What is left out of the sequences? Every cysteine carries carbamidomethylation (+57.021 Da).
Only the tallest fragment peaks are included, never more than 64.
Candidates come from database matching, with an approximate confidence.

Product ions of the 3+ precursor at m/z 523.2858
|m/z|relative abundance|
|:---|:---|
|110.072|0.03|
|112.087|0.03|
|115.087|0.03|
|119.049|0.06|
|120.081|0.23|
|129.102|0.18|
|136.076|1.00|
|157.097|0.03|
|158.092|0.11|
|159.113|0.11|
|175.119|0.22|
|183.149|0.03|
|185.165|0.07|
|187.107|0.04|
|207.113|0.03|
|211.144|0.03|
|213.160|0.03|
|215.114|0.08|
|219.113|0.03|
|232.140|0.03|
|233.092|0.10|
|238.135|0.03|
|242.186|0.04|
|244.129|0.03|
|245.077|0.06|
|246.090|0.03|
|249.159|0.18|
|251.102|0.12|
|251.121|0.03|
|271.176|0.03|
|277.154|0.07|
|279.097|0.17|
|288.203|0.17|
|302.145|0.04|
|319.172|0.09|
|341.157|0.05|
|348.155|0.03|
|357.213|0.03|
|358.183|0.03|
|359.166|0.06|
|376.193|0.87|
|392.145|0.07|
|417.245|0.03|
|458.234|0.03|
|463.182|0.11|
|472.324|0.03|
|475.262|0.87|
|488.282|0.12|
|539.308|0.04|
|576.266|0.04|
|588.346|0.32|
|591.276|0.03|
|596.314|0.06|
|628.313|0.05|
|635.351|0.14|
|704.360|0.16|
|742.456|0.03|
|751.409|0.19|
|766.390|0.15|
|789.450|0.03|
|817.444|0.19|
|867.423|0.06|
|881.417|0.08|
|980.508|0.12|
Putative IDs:
* LKDEFAIYIVGSGR	98%
Molecular formula: C72H114N18O21
Precursor error: -3.2 ppm
Cleavages seen: 10 of 13
Protein match: Aminotransferase (aspC, B6EMI6)
Taxon: Aliivibrio salmonicida
Precursor neutral mass: 1566.836 Da
Residues the ladder does not order: L1-K2, E4-A6
Annotation:
112.087 imm R-NH3
120.081 imm F
129.102 int(VG-CO)
136.076 imm Y
157.097 int(VG)
158.092 y1-NH3
175.119 y1
185.165 int(IV-CO)
213.160 int(IV)
215.114 y2-NH3
219.113 int(FA)
232.140 y2
238.135 y5++
242.186 b2
244.129 int(KD)
245.077 int(DE)
249.159 int(IY-CO)
277.154 int(IY)
302.145 y3-NH3
319.172 y3
348.155 int(EFA)
357.213 b3
358.183 y4-H2O
359.166 y4-NH3
376.193 y4
392.145 int(DEF)
458.234 y5-NH3
463.182 int(DEFA)
475.262 y5
588.346 y6
704.360 b6
751.409 y7
789.450 a7
817.444 b7
980.508 b8

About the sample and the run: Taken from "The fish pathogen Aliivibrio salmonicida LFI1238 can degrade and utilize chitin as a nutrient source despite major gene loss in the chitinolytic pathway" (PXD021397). Organism(s): Aliivibrio salmonicida LFI1238. Sample details: strain: LFI1238; medium: minimal medium with 1% beta-chitin as sole carbon source; time: mid-exponential phase. Digested with trypsin. Acquisition: HCD on Q Exactive.